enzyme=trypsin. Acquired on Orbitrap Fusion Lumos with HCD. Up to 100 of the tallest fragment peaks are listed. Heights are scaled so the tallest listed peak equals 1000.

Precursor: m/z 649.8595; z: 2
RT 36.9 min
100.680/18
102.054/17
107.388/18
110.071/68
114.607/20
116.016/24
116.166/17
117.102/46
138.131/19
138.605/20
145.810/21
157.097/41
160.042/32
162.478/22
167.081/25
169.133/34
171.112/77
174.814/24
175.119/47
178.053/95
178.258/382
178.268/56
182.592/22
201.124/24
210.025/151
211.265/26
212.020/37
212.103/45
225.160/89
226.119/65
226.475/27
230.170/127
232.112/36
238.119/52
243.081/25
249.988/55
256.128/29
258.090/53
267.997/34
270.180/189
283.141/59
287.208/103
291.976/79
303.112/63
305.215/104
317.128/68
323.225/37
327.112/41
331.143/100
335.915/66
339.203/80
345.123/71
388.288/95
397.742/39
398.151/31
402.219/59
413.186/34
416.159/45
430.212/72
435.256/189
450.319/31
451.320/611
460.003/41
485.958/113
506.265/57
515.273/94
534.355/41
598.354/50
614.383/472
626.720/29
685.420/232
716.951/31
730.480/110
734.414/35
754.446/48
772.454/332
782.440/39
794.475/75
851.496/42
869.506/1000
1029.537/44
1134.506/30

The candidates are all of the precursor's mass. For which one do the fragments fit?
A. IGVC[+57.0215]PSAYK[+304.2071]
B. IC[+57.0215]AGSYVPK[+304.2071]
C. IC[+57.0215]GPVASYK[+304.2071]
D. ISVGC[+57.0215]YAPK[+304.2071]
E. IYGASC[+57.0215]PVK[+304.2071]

Answer: A, IGVC[+57.0215]PSAYK[+304.2071]. Ion matches (b and y): 11 for A, 1 for B, 4 for C, 2 for D and 1 for E.

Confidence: almost certain
Fragment matches: GV internal 157.097, b2 171.112, PSA-18 internal 238.119, PSA internal 256.128, C[+57.0215]P internal 258.090, b3 270.180, cleaved tag 305.215, GVC[+57.0215] internal 317.128, C[+57.0215]PS-18 internal 327.112, C[+57.0215]PS internal 345.123, a4 402.219, C[+57.0215]PSA internal 416.159, b4 430.212, y5^2 435.256, y1 451.320, y6-18^2 506.265, y6^2 515.273, y2 614.383, y3 685.420, y4-18 754.446, y4 772.454, y5-18 851.496, y5 869.506, y6 1029.537